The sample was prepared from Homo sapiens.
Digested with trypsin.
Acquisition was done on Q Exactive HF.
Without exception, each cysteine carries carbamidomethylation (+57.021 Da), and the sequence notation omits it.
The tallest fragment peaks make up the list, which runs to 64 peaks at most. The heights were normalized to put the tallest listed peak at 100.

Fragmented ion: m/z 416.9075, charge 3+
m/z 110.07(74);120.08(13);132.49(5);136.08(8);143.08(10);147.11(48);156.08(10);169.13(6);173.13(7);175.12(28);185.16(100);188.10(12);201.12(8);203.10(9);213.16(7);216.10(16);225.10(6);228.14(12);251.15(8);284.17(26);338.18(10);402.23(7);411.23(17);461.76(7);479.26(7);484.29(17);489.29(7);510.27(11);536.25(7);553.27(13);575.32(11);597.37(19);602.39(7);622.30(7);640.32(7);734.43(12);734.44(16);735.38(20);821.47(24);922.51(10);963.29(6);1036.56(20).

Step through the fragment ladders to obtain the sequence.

Converting the precursor at m/z 416.9075 (3+) to neutral mass gives 1247.701 Da.

y ions read from the C-terminal end; the starting point is water plus a proton (19.018):
y1 147.11: +128.09 = K
y2 284.17: +137.06 = H
y4 484.29: +200.12 = a gap that could be L/I + S, or T + V
y5 597.37: +113.08 = L/I
y6 734.43: +137.06 = H
y7 821.47: +87.04 = S
y8 922.51: +101.04 = T
y9 1036.56: +114.05 = N
How far from the last y ion to MH+? 212.15 = a gap that could be L/I + V

Result: (212.15 Da)NTSHL(200.12 Da)HK, incomplete where a mass is shown. L = Leu or Ile.

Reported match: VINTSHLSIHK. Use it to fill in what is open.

212.15 Da is VI, whose residues add up to 212.152.
200.12 Da is SI, whose residues add up to 200.116.
Calculated mass 1247.699 Da; observed 1247.701 Da.

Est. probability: 99%
Assignments: 110.07 is Imm-H, 147.11 is y(1)+, 173.13 is int LS-CO, 185.16 is a(2)+, 188.10 is int NT-CO, 201.12 is int LS, 213.16 is b(2)+, 216.10 is int NT, 225.10 is int SH, 228.14 is int IN, 251.15 is int HL, 284.17 is y(2)+, 338.18 is int SHL, 402.23 is y(7)-H2O++, 411.23 is y(7)++, 461.76 is y(8)++, 484.29 is y(4)+, 510.27 is y(9)-NH3++, 575.32 is y(10)++, 597.37 is y(5)+, 734.43 is y(6)+, 821.47 is y(7)+, 922.51 is y(8)+, 1036.56 is y(9)+